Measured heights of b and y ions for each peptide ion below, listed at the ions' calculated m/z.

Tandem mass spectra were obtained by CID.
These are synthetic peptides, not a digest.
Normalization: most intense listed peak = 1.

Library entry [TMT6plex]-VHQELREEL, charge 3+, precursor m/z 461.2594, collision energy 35
625.838/1.00 [b8^2]
466.298/0.92 [b2]
362.203/0.66 [b4^2]
329.239/0.59 [b1]
659.372/0.56 [y5]
297.682/0.53 [b3^2]
788.415/0.42 [y6]
233.652/0.25 [b2^2]
546.288/0.20 [y4]
561.317/0.14 [b7^2]
330.190/0.11 [y5^2]
916.473/0.11 [y7]
496.796/0.08 [b6^2]
527.270/0.03 [y8^2]
594.356/0.03 [b3]
723.399/0.03 [b4]

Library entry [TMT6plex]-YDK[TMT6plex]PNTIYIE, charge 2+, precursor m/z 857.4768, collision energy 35
727.408/1.00 [b8^2]
783.950/0.56 [b9^2]
645.877/0.48 [b7^2]
508.260/0.19 [b2]
589.335/0.19 [b6^2]
1206.693/0.09 [y8]
538.811/0.04 [b5^2]
865.518/0.03 [b3]
638.340/0.02 [y5]
752.383/0.02 [y6]
849.435/0.02 [y7]
1290.746/0.02 [b7]
393.234/0.01 [b1]
1076.614/0.01 [b5]
1177.662/0.01 [b6]

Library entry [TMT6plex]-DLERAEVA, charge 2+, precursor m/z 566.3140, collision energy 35
472.256/1.00 [b6^2]
521.790/0.69 [b7^2]
943.505/0.14 [b6]
372.216/0.13 [b4^2]
458.281/0.10 [b2]
407.735/0.09 [b5^2]
743.425/0.03 [b4]
814.462/0.03 [b5]
189.123/0.02 [y2]
394.219/0.02 [y7^2]